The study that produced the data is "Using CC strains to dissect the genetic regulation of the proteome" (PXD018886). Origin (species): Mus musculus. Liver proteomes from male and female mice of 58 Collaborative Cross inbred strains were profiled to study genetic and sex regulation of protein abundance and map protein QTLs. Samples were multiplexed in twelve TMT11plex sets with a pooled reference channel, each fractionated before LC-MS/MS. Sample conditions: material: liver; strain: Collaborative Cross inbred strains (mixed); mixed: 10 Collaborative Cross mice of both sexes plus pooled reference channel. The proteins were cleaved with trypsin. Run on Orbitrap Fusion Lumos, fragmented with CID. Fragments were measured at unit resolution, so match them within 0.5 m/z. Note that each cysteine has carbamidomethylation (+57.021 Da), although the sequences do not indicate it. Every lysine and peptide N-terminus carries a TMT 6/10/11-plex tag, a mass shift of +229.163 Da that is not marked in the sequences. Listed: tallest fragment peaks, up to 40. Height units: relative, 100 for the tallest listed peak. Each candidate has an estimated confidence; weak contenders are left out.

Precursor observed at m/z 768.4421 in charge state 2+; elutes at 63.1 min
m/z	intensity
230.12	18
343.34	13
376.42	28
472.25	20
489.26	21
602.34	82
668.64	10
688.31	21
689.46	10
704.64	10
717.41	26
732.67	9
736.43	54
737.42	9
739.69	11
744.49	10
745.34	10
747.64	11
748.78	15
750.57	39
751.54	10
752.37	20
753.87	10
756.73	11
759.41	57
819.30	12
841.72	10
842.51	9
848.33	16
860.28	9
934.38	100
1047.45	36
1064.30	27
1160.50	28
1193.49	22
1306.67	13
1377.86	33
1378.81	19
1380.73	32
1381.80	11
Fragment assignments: b(1) (343.34), b(2) (472.25), y(2) (489.26), y(3) (602.34), b(4) (688.31), b(4) 13C (689.46), y(4) (717.41), prec-H2O 2+ (759.41), b(5) (819.30), y(5) (848.33), b(6) (934.38), b(7) (1047.45), b(8) (1160.50), y(8) (1193.49)
Likeliest peptide: LESEMDILK, 99%
Mods: only the fixed ones
Chemical formula: C62[13C]8H120N12[15N]2O21S
Mass error: +0.9 ppm
Matched intensity: 51%
Bond coverage: 7 of 8
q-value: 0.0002
Protein: RAB11-binding protein RELCH (Relch, Q148V7)
Species: Mus musculus
Observed mass: 1534.870 Da
Order taken from the database: S3-E4